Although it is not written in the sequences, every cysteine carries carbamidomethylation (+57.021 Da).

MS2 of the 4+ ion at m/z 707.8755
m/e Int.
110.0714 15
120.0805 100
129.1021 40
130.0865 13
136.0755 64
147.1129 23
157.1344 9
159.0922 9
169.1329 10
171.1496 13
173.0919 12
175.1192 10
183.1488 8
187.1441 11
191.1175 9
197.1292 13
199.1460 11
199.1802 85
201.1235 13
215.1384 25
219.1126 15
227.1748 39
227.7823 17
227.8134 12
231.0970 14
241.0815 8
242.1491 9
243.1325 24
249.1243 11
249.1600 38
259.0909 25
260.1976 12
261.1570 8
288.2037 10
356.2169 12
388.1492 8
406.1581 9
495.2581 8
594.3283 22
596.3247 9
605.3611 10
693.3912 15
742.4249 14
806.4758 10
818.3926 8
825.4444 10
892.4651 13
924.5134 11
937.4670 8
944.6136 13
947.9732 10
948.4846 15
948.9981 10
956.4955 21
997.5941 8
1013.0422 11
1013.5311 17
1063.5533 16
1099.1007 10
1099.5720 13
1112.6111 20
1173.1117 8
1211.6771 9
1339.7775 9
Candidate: ILEEFATLQDEAEKVDAALHTMLLK (confident, 99%)
Modified residues: none
Chemical formula: C126H206N30O41S
Precursor mass error: +1.8 ppm
Share of listed intensity explained: 61%
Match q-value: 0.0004
Protein match: N-alpha-acetyltransferase 35, NatC auxiliary subunit (Naa35, Q6PHQ8)
Protein positions: 453-477
Precursor neutral mass: 2827.473 Da
Termini: one end was not made by the enzyme
Explained peaks: Imm-H 110.0714; Imm-F 120.0805; y1-H2O 129.1021; y1-NH3 130.0865; y1 147.1129; int. AT 173.0919; y3^2+ 187.1441; int. FA-CO 191.1175; int. TL-H2O 197.1292; a2 199.1802; int. TL 215.1384; int. FA 219.1126; b2 227.1748; int. EE-CO 231.0970; int. EE-H2O 241.0815; int. LQ 242.1491; int. LE 243.1325; int. EE 259.0909; y2 260.1976; b3 356.2169; int. EEF-H2O 388.1492; int. EEF 406.1581; y5 605.3611; y6 742.4249; y16^2+ 892.4651; y17-NH3^2+ 947.9732; y17^2+ 956.4955; y9 997.5941; y18^2+ 1013.0422; y19^2+ 1063.5533; y10 1112.6111; y11 1211.6771; y12 1339.7775

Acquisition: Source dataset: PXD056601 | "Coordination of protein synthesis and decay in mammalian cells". The origin of the sample is Mus musculus. The proteins were cleaved with trypsin. Setup: Orbitrap Exploris 480, HCD.